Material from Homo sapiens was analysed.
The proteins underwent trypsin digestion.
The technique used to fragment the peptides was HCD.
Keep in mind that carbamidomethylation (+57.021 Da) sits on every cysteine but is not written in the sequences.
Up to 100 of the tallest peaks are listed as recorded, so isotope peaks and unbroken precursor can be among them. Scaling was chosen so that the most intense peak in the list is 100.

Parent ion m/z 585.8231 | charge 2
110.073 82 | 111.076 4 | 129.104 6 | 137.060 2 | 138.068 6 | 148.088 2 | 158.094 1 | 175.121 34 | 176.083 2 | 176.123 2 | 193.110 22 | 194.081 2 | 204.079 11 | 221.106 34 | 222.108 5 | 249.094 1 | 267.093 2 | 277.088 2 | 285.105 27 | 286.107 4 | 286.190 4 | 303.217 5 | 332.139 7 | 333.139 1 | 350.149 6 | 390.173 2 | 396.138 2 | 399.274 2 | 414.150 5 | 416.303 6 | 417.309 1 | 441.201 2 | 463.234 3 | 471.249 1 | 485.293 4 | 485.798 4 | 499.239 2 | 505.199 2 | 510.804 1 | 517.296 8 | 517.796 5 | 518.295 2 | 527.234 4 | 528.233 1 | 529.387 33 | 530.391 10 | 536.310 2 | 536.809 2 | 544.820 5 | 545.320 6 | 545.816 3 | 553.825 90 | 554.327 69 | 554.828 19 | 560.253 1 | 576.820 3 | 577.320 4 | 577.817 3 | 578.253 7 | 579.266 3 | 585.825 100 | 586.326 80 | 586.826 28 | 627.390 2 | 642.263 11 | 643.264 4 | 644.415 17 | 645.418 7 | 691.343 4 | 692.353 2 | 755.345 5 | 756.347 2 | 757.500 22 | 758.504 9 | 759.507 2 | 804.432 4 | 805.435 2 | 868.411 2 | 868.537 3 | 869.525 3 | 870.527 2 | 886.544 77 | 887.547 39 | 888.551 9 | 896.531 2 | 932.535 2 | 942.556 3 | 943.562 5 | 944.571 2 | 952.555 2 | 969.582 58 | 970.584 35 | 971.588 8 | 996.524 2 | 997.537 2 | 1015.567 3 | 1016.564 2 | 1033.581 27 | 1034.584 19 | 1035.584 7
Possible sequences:
#1 HM[Oxidation]EIDIIKR [secure, 99%]
Theoretical neutral mass: 1169.6227 Da
Precursor error: +7.7 ppm
Share of listed intensity explained: 91%
From protein: Vacuolar protein sorting-associated protein 26B (VPS26B, Q4G0F5)
Protein positions: 204-212
Residues whose order the peaks leave open: none
Peak labels:
| m/z | ion |
|---|---|
| 110.073 | H immonium |
| 111.076 | H immonium 13C |
| 158.094 | y1-NH3 |
| 175.121 | y1 |
| 176.123 | y1 13C |
| 221.106 | b2-CH4SO |
| 222.108 | b2-CH4SO 13C |
| 249.094 | int. M[Oxidation]E-CO |
| 267.093 | b2-H2O |
| 277.088 | int. M[Oxidation]E |
| 285.105 | b2 |
| 286.107 | b2 13C |
| 286.190 | y2-NH3 |
| 303.217 | y2 |
| 350.149 | b3-CH4SO |
| 390.173 | int. M[Oxidation]EI |
| 396.138 | b3-H2O |
| 399.274 | y3-NH3 |
| 414.150 | b3 |
| 416.303 | y3 |
| 417.309 | y3 13C |
| 463.234 | b4-CH4SO |
| 471.249 | int. EIDI |
| 485.293 | y8-CH4SO^2 |
| 485.798 | y8-CH4SO^2 13C |
| 499.239 | a4 |
| 505.199 | int. M[Oxidation]EID |
| 517.296 | y8^2 |
| 517.796 | y8^2 13C |
| 518.295 | y8^2 13C2 |
| 527.234 | b4 |
| 528.233 | b4 13C |
| 529.387 | y4 |
| 530.391 | y4 13C |
| 553.825 | p-CH4SO^2 |
| 554.327 | p-CH4SO^2 13C |
| 554.828 | p-CH4SO^2 13C2 |
| 576.820 | p-H2O^2 |
| 577.320 | p-H2O^2 13C |
| 577.817 | p-H2O^2 13C2 |
| 585.825 | p^2 |
| 586.326 | p^2 13C |
| 586.826 | p^2 13C2 |
| 627.390 | y5-NH3 |
| 642.263 | b5 |
| 643.264 | b5 13C |
| 644.415 | y5 |
| 645.418 | y5 13C |
| 691.343 | b6-CH4SO |
| 692.353 | b6-CH4SO 13C |
| 755.345 | b6 |
| 756.347 | b6 13C |
| 757.500 | y6 |
| 758.504 | y6 13C |
| 759.507 | y6 13C2 |
| 804.432 | b7-CH4SO |
| 805.435 | b7-CH4SO 13C |
| 868.537 | y7-H2O |
| 869.525 | y7-NH3 |
| 870.527 | y7-NH3 13C |
| 886.544 | y7 |
| 887.547 | y7 13C |
| 888.551 | y7 13C2 |
| 932.535 | b8-CH4SO |
| 969.582 | y8-CH4SO |
| 970.584 | y8-CH4SO 13C |
| 971.588 | y8-CH4SO 13C2 |
| 996.524 | b8 |
| 1015.567 | y8-H2O |
| 1016.564 | y8-H2O 13C |
| 1033.581 | y8 |
| 1034.584 | y8 13C |
| 1035.584 | y8 13C2 |